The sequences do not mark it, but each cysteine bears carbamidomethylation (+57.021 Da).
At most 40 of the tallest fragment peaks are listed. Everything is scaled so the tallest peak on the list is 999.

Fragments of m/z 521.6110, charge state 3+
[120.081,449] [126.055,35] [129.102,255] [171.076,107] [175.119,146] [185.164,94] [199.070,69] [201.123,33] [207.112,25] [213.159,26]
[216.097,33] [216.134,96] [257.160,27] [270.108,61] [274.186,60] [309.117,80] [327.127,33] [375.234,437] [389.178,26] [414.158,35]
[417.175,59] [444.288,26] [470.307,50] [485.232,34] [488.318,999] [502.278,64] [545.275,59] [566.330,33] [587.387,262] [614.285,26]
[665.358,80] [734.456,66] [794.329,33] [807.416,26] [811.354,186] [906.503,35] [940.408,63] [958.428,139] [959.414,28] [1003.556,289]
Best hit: ESQSKPGDFVLTVR
P(correct): 0.99
Alternative assignments: nothing close
Formula: C68H111N19O23
Error: +0.7 ppm
Bonds covered: 9 of 13
From protein: protein-tyrosine-phosphatase (PTPN11, A0A2B4SC62)
Protein positions: 139-152
Protein's organism: Stylophora pistillata
Stretches of unproven order: E1-S4, G7-D8
Explained peaks:
[120.081,449] [immonium F] [126.055,35] [?] [129.102,255] [?] [171.076,107] [?] [175.119,146] [y1] [185.164,94] [internal VL-CO] [199.070,69] [b2-H2O] [201.123,33] [internal TV] [207.112,25] [?] [213.159,26] [internal VL]
[216.097,33] [internal SQ] [216.134,96] [internal SK] [257.160,27] [y2-NH3] [270.108,61] [internal PGD] [274.186,60] [y2] [309.117,80] [?] [327.127,33] [b3-H2O] [375.234,437] [y3] [389.178,26] [?] [414.158,35] [b4-H2O]
[417.175,59] [internal PGDF] [444.288,26] [?] [470.307,50] [y4-H2O] [485.232,34] [?] [488.318,999] [y4] [502.278,64] [y9++] [545.275,59] [?] [566.330,33] [y10++] [587.387,262] [y5] [614.285,26] [?]
[665.358,80] [y12-NH3++] [734.456,66] [y6] [794.329,33] [?] [807.416,26] [?] [811.354,186] [b8-H2O] [906.503,35] [y8] [940.408,63] [?] [958.428,139] [b9-H2O] [959.414,28] [b9-NH3] [1003.556,289] [y9]

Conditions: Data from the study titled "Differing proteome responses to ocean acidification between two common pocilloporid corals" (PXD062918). The analysed material came from Stylophora pistillata. Conditions of this sample: material: whole body tissue; treatment: seawater pCO2 ~940 ppm; time: 62 days; medium: seawater at 28 C; method: Q Exactive HF, label-free. Enzyme used for proteolysis: trypsin. Method used for fragmentation: HCD.